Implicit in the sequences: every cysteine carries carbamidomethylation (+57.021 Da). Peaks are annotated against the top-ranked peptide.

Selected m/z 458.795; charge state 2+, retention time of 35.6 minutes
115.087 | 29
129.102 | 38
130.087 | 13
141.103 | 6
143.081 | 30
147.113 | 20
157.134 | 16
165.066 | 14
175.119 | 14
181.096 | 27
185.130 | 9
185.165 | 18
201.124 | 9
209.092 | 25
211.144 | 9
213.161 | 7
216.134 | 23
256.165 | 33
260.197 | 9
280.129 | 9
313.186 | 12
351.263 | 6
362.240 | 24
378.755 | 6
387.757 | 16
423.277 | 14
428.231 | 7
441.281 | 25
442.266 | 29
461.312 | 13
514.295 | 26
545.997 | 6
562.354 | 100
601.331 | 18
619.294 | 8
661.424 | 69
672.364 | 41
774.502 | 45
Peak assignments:
- y1 +K, 147.113
- y3 +SK, 362.240
- y4 +V, 461.312
- y5 +T, 562.354
- y6 +V, 661.424
- y7 +L, 774.502
- y7++, 387.757
- y8++ +A, 423.277
- b2 +AA, 143.081
- b3 +L, 256.165
- y1-H2O, 129.102
- y1-NH3, 130.087
- y7-H2O++, 378.755
- a2, 115.087
- AL-CO internal, 157.134
- AL internal, 185.130
- LV-CO internal, 185.165
- VT internal, 201.124
- LV internal, 213.161
- SK internal, 216.134
Matches:
1. AALVTVSKK, probability 0.99
PTMs: none; Elemental formula: C41H77N11O12; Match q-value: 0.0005; Organism: Saccharomyces cerevisiae; Residues whose order the peaks leave open: S7-K8

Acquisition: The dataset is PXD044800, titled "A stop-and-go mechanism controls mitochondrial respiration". The biological material was derived from Saccharomyces cerevisiae. The sample: material: mitochondria. Digestion: trypsin. Mass spectrometer used: Orbitrap Exploris 480.